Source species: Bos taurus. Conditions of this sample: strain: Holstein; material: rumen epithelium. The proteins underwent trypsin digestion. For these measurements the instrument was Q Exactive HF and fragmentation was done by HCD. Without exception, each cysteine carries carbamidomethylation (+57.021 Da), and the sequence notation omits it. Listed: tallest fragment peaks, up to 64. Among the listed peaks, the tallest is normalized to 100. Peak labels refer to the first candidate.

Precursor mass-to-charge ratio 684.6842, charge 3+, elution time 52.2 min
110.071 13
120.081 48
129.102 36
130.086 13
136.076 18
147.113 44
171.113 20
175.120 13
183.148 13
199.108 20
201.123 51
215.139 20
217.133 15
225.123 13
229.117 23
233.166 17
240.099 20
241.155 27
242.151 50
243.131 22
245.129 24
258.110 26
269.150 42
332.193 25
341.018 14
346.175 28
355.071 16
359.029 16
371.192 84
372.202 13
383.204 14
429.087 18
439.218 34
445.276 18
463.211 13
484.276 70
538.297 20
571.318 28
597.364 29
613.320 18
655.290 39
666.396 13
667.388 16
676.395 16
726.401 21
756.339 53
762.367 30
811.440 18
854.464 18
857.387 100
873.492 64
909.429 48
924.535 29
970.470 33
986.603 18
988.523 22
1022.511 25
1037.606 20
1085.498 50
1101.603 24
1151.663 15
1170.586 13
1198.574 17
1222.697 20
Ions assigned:
mz,ion
147.113,y1 +K
439.218,y3 +YE
655.290,y5 +SE
756.339,y6 +T
857.387,y7 +T
970.470,y8 +I
1085.498,y9 +D
1198.574,y10 +L
242.151,b2 +IQ
371.192,b3 +E
484.276,b4 +I
597.364,b5 +I
726.401,b6 +E
854.464,b7 +Q
129.102,y1-H2O
130.086,y1-NH3
225.123,b2-NH3
136.076,imm Y
Peptide: IQEIIEQLDITTSEYEK
Confidence in the match: 99%
Next best: none
Modified residues: none; Elemental formula: C90H146N20O34; Error: -0.1 ppm; Matched intensity: 41%; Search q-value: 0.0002; Observed mass: 2051.031 Da; Order not shown by the fragments: I1-Q2, S13-E14, Y15-E16